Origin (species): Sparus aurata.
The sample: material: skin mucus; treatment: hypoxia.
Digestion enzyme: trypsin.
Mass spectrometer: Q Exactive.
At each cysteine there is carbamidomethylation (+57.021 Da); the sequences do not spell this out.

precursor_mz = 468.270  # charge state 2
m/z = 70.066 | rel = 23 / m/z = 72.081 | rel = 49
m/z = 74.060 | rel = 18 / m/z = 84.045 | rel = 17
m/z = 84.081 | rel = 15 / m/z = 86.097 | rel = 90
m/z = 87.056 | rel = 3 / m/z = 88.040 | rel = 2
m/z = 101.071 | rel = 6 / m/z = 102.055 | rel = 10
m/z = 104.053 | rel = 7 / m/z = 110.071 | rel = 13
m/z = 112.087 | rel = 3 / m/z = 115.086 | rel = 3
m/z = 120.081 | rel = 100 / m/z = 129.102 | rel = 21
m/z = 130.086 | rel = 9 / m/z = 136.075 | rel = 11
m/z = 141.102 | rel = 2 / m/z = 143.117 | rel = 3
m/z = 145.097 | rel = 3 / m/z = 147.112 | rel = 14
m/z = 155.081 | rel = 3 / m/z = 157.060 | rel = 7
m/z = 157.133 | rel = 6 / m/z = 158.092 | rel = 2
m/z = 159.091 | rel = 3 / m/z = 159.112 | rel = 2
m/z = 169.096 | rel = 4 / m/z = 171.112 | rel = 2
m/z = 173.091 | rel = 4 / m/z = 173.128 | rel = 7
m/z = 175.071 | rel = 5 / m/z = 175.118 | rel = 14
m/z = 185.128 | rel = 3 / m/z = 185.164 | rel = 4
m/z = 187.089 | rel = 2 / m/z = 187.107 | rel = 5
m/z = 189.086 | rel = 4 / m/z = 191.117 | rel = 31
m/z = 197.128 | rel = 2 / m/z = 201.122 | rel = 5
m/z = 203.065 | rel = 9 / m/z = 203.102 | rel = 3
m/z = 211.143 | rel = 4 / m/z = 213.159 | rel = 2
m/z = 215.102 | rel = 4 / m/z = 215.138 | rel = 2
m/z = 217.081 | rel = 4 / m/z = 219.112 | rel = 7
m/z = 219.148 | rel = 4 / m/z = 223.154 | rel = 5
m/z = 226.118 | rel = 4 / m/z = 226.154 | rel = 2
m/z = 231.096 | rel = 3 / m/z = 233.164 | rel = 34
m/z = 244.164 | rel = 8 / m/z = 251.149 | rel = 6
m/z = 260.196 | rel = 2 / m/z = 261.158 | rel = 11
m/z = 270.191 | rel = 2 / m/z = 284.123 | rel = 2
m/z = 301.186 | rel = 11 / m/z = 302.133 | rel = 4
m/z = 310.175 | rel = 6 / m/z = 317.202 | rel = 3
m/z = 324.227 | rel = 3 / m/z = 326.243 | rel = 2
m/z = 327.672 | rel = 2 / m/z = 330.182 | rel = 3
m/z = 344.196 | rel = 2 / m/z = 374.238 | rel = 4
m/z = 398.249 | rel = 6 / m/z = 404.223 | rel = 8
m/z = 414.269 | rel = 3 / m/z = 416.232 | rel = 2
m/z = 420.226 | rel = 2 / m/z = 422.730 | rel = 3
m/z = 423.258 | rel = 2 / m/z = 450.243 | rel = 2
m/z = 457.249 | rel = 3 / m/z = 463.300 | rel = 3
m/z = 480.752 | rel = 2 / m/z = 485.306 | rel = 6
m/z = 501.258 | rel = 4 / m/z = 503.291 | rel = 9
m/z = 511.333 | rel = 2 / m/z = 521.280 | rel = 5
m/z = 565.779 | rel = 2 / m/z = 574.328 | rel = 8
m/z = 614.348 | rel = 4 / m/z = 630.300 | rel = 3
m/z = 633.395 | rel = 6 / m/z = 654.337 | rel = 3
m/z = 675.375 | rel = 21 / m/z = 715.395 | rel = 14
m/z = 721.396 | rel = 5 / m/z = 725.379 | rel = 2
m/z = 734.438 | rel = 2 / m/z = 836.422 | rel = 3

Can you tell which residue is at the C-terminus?
Arginine, R.

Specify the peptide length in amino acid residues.
Number of residues: 9.

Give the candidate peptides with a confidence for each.
* FLTAVSAAR 99%

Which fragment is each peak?
  72.081 imm V
  74.060 imm T
  86.097 imm L/I
  112.087 imm R-17
  120.081 imm F
  143.117 int. AV-28
  145.097 int. TA-28
  155.081 int. TA-18
  158.092 y1-17
  159.112 int. VS-28
  169.096 int. VS-18
  171.112 int. AV
  173.091 int. TA
  175.118 y1
  187.107 int. VS
  197.128 int. LT-18
  215.138 int. LT
  233.164 a2
  261.158 b2
  344.196 b3-18
  404.223 y4
  503.291 y5
  574.328 y6
  675.375 y7

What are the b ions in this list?
b2.

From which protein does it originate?
Kynurenine/alpha-aminoadipate aminotransferase, mitochondrial (AADAT, A0A671W152), residues 6 to 14.

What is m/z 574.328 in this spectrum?
m/z 574.328, ion y6, the last 6 residues (AVSAAR), charge 1+.

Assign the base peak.
The peak at m/z 120.081 belongs to imm F, i.e. the immonium ion of phenylalanine.